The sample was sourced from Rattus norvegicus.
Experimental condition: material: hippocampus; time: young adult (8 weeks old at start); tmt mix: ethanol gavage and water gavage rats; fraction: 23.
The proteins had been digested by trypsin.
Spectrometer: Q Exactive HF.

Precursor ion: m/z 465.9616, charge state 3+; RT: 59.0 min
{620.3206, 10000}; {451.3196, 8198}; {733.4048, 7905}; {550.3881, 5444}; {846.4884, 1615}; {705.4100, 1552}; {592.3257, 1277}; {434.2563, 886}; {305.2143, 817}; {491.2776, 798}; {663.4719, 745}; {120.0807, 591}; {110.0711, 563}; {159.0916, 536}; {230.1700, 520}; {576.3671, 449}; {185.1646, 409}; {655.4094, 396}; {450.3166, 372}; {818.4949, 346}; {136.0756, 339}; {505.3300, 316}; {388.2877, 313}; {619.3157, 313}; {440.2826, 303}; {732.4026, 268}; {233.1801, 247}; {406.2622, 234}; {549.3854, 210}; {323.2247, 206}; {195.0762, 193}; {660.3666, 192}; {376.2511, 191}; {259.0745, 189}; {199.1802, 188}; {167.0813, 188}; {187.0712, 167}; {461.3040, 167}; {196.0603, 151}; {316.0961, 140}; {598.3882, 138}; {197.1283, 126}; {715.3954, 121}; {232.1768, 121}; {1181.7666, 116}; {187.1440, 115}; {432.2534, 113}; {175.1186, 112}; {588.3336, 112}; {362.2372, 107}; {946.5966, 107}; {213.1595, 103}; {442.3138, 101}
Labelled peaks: 451.32: y1 +K[+304.2071]; 550.39: y2 +V; 663.47: y3 +L; 434.26: b1 +[+304.2071]-E; 491.28: b2 +G; 620.32: b3 +E; 733.40: b4 +L; 846.49: b5 +L; 715.40: b4-H2O; 406.26: a1; 592.33: a3; 705.41: a4; 818.49: a5; 185.16: int LV-CO; 187.07: int GE; 213.16: int LV; 305.21: tag ion
ID: [+304.2071]-EGELLVK[+304.2071] (99%)
Elemental formula: C51[13C]14H112N10[15N]4O18; Precursor error: -0.0 ppm; Share of listed intensity explained: 82%; Cleavages seen: 6 of 6; Organism: Rattus norvegicus; Precursor neutral mass: 1394.863 Da